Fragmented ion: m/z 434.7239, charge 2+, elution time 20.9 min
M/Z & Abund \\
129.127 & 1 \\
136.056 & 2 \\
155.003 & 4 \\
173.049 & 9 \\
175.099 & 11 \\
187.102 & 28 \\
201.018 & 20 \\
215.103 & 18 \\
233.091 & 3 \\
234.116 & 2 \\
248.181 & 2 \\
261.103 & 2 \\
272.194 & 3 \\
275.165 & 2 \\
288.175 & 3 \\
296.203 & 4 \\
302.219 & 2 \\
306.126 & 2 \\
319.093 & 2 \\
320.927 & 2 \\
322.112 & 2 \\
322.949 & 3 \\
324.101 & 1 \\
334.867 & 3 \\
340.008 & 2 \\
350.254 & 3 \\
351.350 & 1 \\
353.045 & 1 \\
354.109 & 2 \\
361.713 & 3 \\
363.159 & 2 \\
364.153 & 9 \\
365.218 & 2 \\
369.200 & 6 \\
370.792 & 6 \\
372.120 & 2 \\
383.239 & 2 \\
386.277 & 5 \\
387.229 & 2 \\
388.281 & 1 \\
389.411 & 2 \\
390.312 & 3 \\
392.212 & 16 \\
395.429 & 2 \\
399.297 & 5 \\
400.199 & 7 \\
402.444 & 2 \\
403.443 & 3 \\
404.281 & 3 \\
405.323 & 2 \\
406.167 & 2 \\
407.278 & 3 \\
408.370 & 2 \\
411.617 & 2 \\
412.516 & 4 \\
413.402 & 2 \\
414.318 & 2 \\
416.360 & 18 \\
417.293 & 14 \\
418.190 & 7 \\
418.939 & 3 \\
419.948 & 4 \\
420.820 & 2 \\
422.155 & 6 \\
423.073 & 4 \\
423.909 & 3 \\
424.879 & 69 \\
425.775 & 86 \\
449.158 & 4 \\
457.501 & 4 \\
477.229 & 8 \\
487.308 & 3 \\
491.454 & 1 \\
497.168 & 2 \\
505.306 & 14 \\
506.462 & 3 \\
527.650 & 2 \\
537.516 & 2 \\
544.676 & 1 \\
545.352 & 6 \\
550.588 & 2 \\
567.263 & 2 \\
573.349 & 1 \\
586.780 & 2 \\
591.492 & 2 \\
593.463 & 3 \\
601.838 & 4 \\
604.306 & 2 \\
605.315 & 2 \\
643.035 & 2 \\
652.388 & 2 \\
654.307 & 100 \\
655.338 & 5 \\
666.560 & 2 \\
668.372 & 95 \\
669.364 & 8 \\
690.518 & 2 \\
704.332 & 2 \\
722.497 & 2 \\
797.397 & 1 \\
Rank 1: AEYLGTSK
How sure: 98%
Runners-up: none close
Modified residues: none
Elemental formula: C38H61N9O14
Precursor error: -0.6 ppm
Explained intensity: 20%
Cleavages seen: 4 of 7
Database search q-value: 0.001
Protein match: CoA-substrate-specific enzyme activase, putative (SAMN02745229_01675, A0A1M5YTH3)
Species: Butyrivibrio fibrisolvens
Assigned peaks:
668.372  y6
392.212  y4
505.306  y5
364.153  b3
477.229  b4
669.364  y6 M+1
704.332  b7-H2O
797.397  y7

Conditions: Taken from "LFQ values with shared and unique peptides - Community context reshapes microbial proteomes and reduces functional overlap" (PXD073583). Conditions of this sample: medium: YCFA medium. Protease for the digest: trypsin. The technique used to fragment the peptides was CID.